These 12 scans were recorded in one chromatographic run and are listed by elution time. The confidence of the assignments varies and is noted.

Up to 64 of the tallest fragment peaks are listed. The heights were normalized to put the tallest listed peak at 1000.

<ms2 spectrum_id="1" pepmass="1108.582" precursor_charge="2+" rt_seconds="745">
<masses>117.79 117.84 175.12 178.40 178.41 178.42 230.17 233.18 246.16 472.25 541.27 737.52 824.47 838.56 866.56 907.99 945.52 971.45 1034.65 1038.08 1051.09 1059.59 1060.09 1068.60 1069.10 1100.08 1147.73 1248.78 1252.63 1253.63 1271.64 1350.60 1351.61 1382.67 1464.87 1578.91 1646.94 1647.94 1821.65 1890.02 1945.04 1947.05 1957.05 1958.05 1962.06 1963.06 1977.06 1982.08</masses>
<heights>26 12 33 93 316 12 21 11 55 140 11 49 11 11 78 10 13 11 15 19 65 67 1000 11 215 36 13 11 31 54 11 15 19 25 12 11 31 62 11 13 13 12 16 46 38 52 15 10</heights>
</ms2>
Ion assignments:
175.12 → y1 +R
246.16 → y2 +A
472.25 → y4 +PE
1350.60 → y12
737.52 → b1 +[TMTpro]-K[TMTpro]
866.56 → b2 +E
1034.65 → b4 +PA
1147.73 → b5 +I
1248.78 → b6 +T
541.27 → y5-H3PO4
971.45 → y9-H3PO4
1252.63 → y12-H3PO4
1646.94 → b10-H3PO4
838.56 → a2
1059.59 → prec-H3PO4^2
1100.08 → prec-NH3^2
1351.61 → y12+i
Interpretation: [TMTpro]-K[TMTpro]EPAITSQNS[Phospho]PEAR
Estimated confidence: 0.95
Intensity explained: 22%

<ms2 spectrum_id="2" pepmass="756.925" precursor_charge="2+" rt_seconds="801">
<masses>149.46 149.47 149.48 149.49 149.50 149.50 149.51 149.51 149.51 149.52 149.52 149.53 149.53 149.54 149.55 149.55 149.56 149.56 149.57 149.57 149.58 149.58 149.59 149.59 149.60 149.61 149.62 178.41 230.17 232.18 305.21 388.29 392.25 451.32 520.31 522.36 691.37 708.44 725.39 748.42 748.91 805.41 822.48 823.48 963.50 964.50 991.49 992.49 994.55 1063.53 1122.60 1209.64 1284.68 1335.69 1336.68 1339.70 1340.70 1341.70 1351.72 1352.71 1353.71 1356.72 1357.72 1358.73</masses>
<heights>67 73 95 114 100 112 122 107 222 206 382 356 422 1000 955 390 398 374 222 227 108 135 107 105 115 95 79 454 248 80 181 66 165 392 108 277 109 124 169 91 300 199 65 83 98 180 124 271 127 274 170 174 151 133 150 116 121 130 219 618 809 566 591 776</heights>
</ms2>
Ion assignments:
451.32 → y1 +K[TMTpro]
522.36 → y2 +A
708.44 → y3 +W
822.48 → y4 +N
392.25 → b1 +[TMTpro]-S
520.31 → b3 +GA
691.37 → b5 +GN
805.41 → b6 +N
991.49 → b7 +W
963.50 → a7
305.21 → intact tag
Interpretation: [TMTpro]-SGAGNNWAK[TMTpro]
Estimated confidence: 0.85
Alternatives: other (prob. 0.15)
Intensity explained: 12%

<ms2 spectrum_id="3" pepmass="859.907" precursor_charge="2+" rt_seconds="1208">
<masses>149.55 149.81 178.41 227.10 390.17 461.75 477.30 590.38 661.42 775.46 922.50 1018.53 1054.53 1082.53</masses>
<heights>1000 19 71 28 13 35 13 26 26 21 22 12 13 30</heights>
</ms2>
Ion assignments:
477.30 → b2 +[TMTpro]-AT
590.38 → b3 +I
661.42 → b4 +A
775.46 → b5 +N
922.50 → b6 +M[Oxidation]
1082.53 → b7 +C[Carbamidomethyl]
1018.53 → b7-CH4SO
1054.53 → a7
Interpretation: [TMTpro]-ATIANM[Oxidation]C[Carbamidomethyl]PEYGAT
Estimated confidence: 0.90
Intensity explained: 12%

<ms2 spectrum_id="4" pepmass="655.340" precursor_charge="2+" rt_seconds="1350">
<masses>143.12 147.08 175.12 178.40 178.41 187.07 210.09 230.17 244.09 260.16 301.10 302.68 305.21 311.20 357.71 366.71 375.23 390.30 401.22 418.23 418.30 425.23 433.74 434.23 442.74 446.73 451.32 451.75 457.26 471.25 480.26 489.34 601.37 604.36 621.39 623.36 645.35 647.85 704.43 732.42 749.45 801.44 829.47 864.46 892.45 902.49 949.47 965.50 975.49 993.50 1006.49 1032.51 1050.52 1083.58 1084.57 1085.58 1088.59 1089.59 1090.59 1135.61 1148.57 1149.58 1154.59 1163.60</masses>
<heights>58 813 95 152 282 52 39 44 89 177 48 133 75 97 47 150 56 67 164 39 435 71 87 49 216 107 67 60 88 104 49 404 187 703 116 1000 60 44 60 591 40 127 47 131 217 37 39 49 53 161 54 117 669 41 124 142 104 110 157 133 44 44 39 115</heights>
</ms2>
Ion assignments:
147.08 → y1 +Q
260.16 → y2 +L
418.23 → y4 +TG
418.30 → b1 +[TMTpro]-L
489.34 → b2 +A
604.36 → b3 +D
732.42 → b4 +Q
892.45 → b5 +C[Carbamidomethyl]
993.50 → b6 +T
1050.52 → b7 +G
1163.60 → b8 +L
975.49 → b6-H2O
1032.51 → b7-H2O
390.30 → a1
704.43 → a4
864.46 → a5
965.50 → a6
1135.61 → a8
187.07 → AD internal
244.09 → DQ internal
305.21 → intact tag
Interpretation: [TMTpro]-LADQC[Carbamidomethyl]TGLQ
Estimated confidence: 0.99
Intensity explained: 52%

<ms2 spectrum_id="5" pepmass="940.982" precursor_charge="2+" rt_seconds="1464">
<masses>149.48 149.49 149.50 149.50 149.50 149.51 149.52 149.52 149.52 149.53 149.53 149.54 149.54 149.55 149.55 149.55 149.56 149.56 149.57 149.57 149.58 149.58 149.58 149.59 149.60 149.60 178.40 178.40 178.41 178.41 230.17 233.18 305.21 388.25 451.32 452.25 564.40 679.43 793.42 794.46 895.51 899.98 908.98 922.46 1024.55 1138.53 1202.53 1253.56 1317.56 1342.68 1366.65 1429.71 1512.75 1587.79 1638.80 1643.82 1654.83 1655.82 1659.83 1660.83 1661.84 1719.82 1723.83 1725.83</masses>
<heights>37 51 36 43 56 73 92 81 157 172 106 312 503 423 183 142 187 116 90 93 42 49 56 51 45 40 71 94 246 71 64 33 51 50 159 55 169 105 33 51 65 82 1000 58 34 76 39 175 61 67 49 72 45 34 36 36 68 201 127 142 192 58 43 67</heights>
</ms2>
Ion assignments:
451.32 → y1 +K[TMTpro]
564.40 → y2 +L
679.43 → y3 +D
794.46 → y4 +D
895.51 → y5 +T
1024.55 → y6 +E
1342.68 → y9 +GFN
1429.71 → y10 +S
452.25 → b1 +[TMTpro]-M[Oxidation]
1202.53 → b8
1317.56 → b9 +D
793.42 → b5-CH4SO
922.46 → b6-CH4SO
1138.53 → b8-CH4SO
1253.56 → b9-CH4SO
1366.65 → b10-CH4SO
908.98 → prec-CH4SO^2
305.21 → intact tag
Interpretation: [TMTpro]-M[Oxidation]SGFNETDDLK[TMTpro]
Estimated confidence: 0.90
Intensity explained: 32%

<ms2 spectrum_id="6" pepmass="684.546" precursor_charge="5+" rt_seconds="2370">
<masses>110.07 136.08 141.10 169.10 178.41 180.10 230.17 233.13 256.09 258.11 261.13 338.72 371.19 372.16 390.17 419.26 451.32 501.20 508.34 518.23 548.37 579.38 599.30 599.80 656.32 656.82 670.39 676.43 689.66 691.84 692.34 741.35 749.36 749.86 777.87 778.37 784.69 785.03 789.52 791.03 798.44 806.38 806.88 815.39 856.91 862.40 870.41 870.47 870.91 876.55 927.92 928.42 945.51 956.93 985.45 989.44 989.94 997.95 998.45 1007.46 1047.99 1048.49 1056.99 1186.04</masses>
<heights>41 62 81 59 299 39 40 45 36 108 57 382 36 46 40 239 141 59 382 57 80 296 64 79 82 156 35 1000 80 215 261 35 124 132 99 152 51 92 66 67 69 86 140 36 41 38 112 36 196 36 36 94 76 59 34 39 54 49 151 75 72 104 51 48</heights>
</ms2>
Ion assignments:
451.32 → y1 +K[TMTpro]
508.34 → y2 +G
579.38 → y3 +A
676.43 → y4 +P
338.72 → y4^2
789.52 → y5 +I
419.26 → b2 +[TMTpro]-GG
670.39 → b5 +PPG
798.44 → b6 +Q
945.51 → b7 +F
599.30 → b9^2 +HD
656.32 → b10^2 +N
691.84 → b11^2 +A
749.36 → b12^2 +N[Deamidated]
777.87 → b13^2 +G
806.38 → b14^2 +G
870.41 → b15^2 +Q
997.95 → b18-NH3^2
141.10 → PA-CO internal
169.10 → PA internal
233.13 → IM[Oxidation]-CO internal
258.11 → QE internal
261.13 → IM[Oxidation] internal
371.19 → QEI internal
372.16 → EIM[Oxidation]-H2O internal
390.17 → EIM[Oxidation] internal
518.23 → QEIM[Oxidation] internal
110.07 → Imm-H
599.80 → b9^2+i
656.82 → b10^2+i
692.34 → b11^2+i
749.86 → b12^2+i
778.37 → b13^2+i
806.88 → b14^2+i
870.91 → b15^2+i
998.45 → b18-NH3^2+i
Interpretation: [TMTpro]-GGPPGQFHDNAN[Deamidated]GGQNGTVQEIM[Oxidation]IPAGK[TMTpro] isolated at M+2
Estimated confidence: 0.85
Alternatives: other (prob. 0.15)
Intensity explained: 75%

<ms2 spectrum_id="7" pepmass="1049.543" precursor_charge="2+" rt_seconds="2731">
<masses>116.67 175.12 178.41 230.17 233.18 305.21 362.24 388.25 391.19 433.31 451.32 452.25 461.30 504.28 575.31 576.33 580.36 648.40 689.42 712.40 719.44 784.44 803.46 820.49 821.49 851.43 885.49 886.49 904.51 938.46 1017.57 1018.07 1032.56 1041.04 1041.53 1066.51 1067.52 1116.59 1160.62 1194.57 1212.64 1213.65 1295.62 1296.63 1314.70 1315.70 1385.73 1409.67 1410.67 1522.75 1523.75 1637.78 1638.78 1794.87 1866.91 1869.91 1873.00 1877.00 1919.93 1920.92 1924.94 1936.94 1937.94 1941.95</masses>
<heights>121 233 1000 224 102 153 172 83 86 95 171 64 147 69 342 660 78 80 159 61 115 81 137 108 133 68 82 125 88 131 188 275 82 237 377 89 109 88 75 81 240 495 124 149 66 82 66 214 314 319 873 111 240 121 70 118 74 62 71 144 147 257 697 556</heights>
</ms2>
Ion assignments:
175.12 → y1 +R
391.19 → y3 +SE
504.28 → y4 +L
575.31 → y5 +A
851.43 → y7 +FE
938.46 → y8 +S
1066.51 → y9 +Q
1194.57 → y10 +Q
1295.62 → y11 +T
1409.67 → y12 +N
1522.75 → y13 +I
1637.78 → y14 +D
362.24 → b1 +[TMTpro]-G
461.30 → b2 +V
576.33 → b3 +D
689.42 → b4 +I
803.46 → b5 +N
904.51 → b6 +T
1032.56 → b7 +Q
1160.62 → b8 +Q
1523.75 → b11 +SFE
886.49 → b6-H2O
433.31 → a2
1041.04 → prec-NH3^2
305.21 → intact tag
1041.53 → prec-NH3^2+i
1067.52 → y9+i
1296.63 → y11+i
1410.67 → y12+i
Interpretation: [TMTpro]-GVDINTQQSFEALSER
Estimated confidence: 0.99
Intensity explained: 47%

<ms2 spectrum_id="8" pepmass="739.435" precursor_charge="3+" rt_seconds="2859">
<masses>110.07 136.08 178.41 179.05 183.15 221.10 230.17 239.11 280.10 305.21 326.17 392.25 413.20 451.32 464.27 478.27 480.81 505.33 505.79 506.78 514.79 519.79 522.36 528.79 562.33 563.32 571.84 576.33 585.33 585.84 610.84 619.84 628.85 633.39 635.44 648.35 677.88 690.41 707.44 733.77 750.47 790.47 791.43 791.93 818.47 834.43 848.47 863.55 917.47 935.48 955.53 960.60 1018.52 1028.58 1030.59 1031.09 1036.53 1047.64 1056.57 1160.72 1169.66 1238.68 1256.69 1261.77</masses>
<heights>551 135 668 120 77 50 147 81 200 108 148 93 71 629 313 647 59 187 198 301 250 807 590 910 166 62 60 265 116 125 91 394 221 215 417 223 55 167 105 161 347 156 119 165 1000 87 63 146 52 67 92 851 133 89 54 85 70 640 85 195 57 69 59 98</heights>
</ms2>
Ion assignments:
451.32 → y1 +K[TMTpro]
522.36 → y2 +A
635.44 → y3 +L
750.47 → y4 +D
863.55 → y5 +L
960.60 → y6 +P
480.81 → y6^2
1047.64 → y7 +S
1160.72 → y8 +I
1261.77 → y9 +T
392.25 → b1 +[TMTpro]-S
505.33 → b2 +I
633.39 → b3 +Q
690.41 → b4 +G
818.47 → b5 +Q
955.53 → b6 +H
478.27 → b6^2
1056.57 → b7 +T
528.79 → b7^2
1169.66 → b8 +I
585.33 → b8^2
1256.69 → b9 +S
628.85 → b9^2
791.43 → b12^2 +PLD
519.79 → b7-H2O^2
576.33 → b8-H2O^2
1238.68 → b9-H2O
619.84 → b9-H2O^2
790.47 → a5
1028.58 → a7
733.77 → prec-NH3^3
221.10 → HT-H2O internal
239.11 → HT internal
326.17 → PLD internal
413.20 → SPLD internal
110.07 → Imm-H
305.21 → intact tag
585.84 → b8^2+i
791.93 → b12^2+i
Interpretation: [TMTpro]-SIQGQHTISPLDLAK[TMTpro]
Estimated confidence: 0.99
Intensity explained: 75%

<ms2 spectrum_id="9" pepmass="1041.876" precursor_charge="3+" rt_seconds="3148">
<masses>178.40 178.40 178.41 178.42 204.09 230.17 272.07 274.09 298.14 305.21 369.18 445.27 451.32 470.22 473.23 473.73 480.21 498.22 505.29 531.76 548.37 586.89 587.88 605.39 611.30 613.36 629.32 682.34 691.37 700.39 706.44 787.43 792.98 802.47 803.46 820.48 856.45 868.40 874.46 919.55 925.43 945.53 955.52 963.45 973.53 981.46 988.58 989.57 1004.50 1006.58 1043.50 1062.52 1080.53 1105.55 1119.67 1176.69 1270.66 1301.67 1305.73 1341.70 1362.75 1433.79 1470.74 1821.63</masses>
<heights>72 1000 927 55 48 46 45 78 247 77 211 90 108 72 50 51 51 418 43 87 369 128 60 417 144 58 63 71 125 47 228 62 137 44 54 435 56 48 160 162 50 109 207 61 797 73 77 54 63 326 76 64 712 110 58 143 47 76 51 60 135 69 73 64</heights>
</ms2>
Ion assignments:
451.32 → y1 +K[TMTpro]
548.37 → y2 +P
605.39 → y3 +G
706.44 → y4 +T
820.48 → y5 +N
919.55 → y6 +V
1006.58 → y7 +S
1119.67 → y8 +I
1176.69 → y9 +G
1305.73 → y10 +E
1362.75 → y11 +G
1433.79 → y12 +A
981.46 → b7
1080.53 → b8 +V
802.47 → y5-H2O
803.46 → y5-NH3
988.58 → y7-H2O
989.57 → y7-NH3
963.45 → b7-H2O
1062.52 → b8-H2O
298.14 → PAE internal
369.18 → PAEA internal
498.22 → PAEAE internal
611.30 → PAEAEL internal
305.21 → intact tag
Interpretation: [TMTpro]-C[Carbamidomethyl]AP[Oxidation]ASSSVPAEAELAGEGISVNTGPK[TMTpro]
Estimated confidence: 0.70
Alternatives: other (prob. 0.30)

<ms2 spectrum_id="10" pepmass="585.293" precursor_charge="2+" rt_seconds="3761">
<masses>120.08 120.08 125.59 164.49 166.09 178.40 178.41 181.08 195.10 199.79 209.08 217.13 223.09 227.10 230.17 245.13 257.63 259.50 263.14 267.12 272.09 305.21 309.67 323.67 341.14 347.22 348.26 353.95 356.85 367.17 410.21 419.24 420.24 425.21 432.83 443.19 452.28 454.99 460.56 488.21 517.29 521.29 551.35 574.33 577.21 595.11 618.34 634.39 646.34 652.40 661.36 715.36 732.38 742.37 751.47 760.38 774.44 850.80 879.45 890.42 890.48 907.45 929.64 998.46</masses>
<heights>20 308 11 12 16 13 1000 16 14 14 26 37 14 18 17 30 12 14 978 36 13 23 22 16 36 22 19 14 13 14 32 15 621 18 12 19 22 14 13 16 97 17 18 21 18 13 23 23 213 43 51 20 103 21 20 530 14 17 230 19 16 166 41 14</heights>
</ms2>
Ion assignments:
166.09 → y1 +F
263.14 → y2 +P
410.21 → y3 +F
420.24 → b1 +[TMTpro]-D
517.29 → b2 +P
646.34 → b3 +E
760.38 → b4 +N
907.45 → b5 +F
245.13 → y2-H2O
742.37 → b4-H2O
890.42 → b5-NH3
618.34 → a3
732.38 → a4
879.45 → a5
227.10 → PE internal
341.14 → PEN internal
488.21 → PENF internal
120.08 → Imm-F
305.21 → intact tag
Interpretation: [TMTpro]-DPENFPF
Estimated confidence: 0.99
Intensity explained: 65%

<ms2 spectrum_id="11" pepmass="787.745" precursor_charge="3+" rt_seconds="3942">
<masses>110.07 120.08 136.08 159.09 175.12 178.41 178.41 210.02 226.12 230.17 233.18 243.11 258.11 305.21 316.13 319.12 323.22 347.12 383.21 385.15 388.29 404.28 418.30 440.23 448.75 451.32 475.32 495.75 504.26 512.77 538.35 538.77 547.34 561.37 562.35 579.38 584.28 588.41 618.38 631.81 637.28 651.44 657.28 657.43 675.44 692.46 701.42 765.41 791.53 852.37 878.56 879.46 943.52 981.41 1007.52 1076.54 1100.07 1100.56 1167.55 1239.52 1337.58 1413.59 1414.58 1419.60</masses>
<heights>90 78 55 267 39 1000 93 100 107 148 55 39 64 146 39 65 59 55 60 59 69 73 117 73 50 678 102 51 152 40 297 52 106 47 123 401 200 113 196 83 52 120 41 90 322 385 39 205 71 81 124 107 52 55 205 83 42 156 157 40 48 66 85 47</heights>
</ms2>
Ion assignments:
451.32 → y1 +K[TMTpro]
579.38 → y2 +Q
692.46 → y3 +L
791.53 → y4 +V
878.56 → y5 +S
418.30 → b1 +[TMTpro]-L
547.34 → b2 +E
618.38 → b3 +A
765.41 → b4 +M[Oxidation]
879.46 → b5 +N
1007.52 → b6 +Q
1167.55 → b7 +C[Carbamidomethyl]
561.37 → y2-H2O
562.35 → y2-NH3
675.44 → y3-NH3
701.42 → b4-CH4SO
943.52 → b6-CH4SO
243.11 → NQ internal
316.13 → WE internal
319.12 → C[Carbamidomethyl]W-CO internal
347.12 → C[Carbamidomethyl]W internal
159.09 → Imm-W
305.21 → intact tag
Interpretation: [TMTpro]-LEAM[Oxidation]NQC[Carbamidomethyl]WESVLQK[TMTpro] isolated at M+1
Estimated confidence: 0.99
Intensity explained: 47%

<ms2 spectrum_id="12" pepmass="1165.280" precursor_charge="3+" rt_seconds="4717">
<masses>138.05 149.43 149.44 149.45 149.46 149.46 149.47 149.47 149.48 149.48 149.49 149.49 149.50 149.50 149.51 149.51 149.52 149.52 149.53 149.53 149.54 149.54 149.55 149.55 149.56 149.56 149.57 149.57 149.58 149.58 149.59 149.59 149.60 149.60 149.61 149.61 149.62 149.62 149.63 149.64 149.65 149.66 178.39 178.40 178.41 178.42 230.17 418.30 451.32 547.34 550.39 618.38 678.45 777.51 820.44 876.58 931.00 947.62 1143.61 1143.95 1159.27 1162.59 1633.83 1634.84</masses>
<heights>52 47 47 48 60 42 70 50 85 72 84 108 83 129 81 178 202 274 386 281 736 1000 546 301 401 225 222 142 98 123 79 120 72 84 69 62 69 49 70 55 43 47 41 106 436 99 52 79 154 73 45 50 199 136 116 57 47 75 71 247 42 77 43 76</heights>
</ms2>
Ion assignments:
451.32 → y1 +K[TMTpro]
550.39 → y2 +V
678.45 → y4 +GA
777.51 → y5 +V
876.58 → y6 +V
947.62 → y7 +A
418.30 → b1 +[TMTpro]-L
547.34 → b2 +E
618.38 → b3 +A
820.44 → b5 +SD
1162.59 → b9
1633.83 → b14
1634.84 → b14+i
Interpretation: [TMTpro]-LEASDGGLDSAELAAELGM[Oxidation]EHQAVVGAVK[TMTpro] isolated at M+2
Estimated confidence: 0.90
Intensity explained: 13%

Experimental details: The sample was taken from Homo sapiens. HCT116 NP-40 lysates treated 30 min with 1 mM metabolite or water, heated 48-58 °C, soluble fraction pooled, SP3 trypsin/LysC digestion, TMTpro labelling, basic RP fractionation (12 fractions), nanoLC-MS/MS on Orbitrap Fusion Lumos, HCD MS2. The sample: strain: HCT116; material: cell lysate; extract: soluble fraction after 48-58 °C heat gradient; multiplexed treatments: water control, O-acetyl-ADP-ribose, ADP-ribose, nicotinamide, NAD, AMP (1 mM each). Digestion was done with trypsin. Fragment spectra were generated by HCD and measured on Orbitrap Fusion Lumos.